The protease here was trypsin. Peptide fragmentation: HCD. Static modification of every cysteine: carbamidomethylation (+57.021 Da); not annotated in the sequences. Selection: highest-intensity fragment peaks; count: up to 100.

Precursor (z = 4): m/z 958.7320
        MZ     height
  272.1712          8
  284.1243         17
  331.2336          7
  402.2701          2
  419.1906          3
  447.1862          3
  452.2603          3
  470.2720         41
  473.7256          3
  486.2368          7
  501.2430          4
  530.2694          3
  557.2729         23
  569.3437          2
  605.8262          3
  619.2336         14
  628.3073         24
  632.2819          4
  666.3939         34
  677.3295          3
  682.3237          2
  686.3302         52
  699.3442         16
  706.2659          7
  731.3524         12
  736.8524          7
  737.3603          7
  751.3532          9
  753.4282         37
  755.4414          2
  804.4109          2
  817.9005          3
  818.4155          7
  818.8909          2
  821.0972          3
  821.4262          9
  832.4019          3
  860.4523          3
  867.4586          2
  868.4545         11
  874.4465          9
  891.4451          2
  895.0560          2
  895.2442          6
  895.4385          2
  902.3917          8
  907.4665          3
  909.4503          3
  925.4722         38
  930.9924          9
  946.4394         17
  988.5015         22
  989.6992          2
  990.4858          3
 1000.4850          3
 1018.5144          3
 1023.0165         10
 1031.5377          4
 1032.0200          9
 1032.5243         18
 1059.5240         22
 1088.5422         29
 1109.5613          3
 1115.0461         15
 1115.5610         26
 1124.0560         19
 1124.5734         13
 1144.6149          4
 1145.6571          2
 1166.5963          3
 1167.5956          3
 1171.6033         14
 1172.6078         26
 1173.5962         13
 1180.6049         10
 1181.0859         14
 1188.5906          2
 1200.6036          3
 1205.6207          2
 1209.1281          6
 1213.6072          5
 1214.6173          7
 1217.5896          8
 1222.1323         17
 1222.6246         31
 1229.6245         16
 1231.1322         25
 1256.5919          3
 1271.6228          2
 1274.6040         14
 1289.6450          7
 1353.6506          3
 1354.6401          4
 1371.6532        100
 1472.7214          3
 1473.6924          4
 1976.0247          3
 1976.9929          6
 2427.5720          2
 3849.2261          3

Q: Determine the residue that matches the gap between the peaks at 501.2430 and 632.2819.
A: Between the peaks lies a gap of 131.0389, matching methionine (M), for which the residue mass is 131.0405.

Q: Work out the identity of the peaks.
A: 1371.6532: y13, 686.3302: y13 2+, 470.2720: y4, 925.4722: y9, 753.4282: y7, 666.3939: y6, 1222.6246: b24-NH3 2+, 1088.5422: y10, 1115.5610: b22-NH3 2+, 1172.6078: b11, 1231.1322: b24 2+, 1059.5240: b10, 988.5015: b19 2+, 1124.0560: b22 2+, 1032.5243: b20 2+ 13C, 284.1243: internal PGE, 1222.1323: b24-H2O 2+, 946.4394: b9, 1229.6245: b12, 1115.0461: b22-H2O 2+, 619.2336: internal PGEYGD, 1274.6040: y12, 1171.6033: b23-H2O 2+, 731.3524: b6, 868.4545: y8, 1023.0165: b20-H2O 2+, 1180.6049: b23 2+, 930.9924: b18 2+, 1032.0200: b20 2+, 874.4465: b17 2+, 1217.5896: y11, 272.1712: y2, 737.3603: y14 2+ 13C, 736.8524: y14 2+, 632.2819: b5, 501.2430: b4, 1031.5377: a10, 1144.6149: a11, 1354.6401: y13-NH3, 1353.6506: y13-H2O, 1472.7214: y14, 817.9005: b16 2+, 1976.0247: b19, 677.3295: y13-H2O 2+, 530.2694: b10 2+, 447.1862: internal PGEY, 821.0972: b24 3+, 473.7256: b9 2+, 1256.5919: y12-H2O, 452.2603: y4-H2O, 907.4665: y9-H2O, 832.4019: b7, 569.3437: y5

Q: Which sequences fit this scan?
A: RSQEMVTGGILGPGNHLLDSPSLTPGEYGDSPVPTPR
Match confidence: high, 99%

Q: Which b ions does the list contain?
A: b4, b5, b6, b7, b9, b10, b11, b12, b16, b17, b18, b19, b20, b22, b23 and b24.

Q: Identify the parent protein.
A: Chromodomain-helicase-DNA-binding protein 8 (CHD8, Q9HCK8), residues 2181 to 2217.

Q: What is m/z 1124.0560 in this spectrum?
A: The identity of the m/z 1124.0560 peak is b22 2+: the first 22 residues (RSQEMVTGGILGPGNHLLDSPS), charge 2+.